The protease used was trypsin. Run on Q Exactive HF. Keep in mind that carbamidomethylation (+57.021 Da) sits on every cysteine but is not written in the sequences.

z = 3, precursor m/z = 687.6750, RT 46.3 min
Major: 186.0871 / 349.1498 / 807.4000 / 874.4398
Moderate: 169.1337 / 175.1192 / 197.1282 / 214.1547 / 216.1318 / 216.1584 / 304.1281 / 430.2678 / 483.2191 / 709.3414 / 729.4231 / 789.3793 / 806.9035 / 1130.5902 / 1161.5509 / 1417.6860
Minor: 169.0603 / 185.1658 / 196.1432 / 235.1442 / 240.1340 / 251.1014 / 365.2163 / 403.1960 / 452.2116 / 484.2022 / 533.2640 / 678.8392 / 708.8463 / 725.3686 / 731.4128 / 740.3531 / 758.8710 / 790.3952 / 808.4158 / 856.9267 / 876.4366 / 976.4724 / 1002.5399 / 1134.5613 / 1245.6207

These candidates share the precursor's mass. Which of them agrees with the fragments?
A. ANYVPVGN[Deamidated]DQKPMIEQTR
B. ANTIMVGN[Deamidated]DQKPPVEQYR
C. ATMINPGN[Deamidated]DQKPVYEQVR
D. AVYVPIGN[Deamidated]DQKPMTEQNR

A, sequence ANYVPVGN[Deamidated]DQKPMIEQTR. Series b and y, matched ions: 13 for A, 2 for B, 2 for C and 1 for D.

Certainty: 0.95
Fragment matches:
b2-17: 169.06
VP-28 internal: 169.13
y1: 175.12
b2: 186.09
VP internal: 197.13
b3: 349.15
PVGN[Deamidated]D internal: 484.20
y4: 533.26
y12(2+): 709.34
y13(2+): 758.87
y14(2+): 807.40
y15(2+): 856.93
y7: 874.44
y8: 1002.54
y9: 1130.59
y10: 1245.62
y12: 1417.69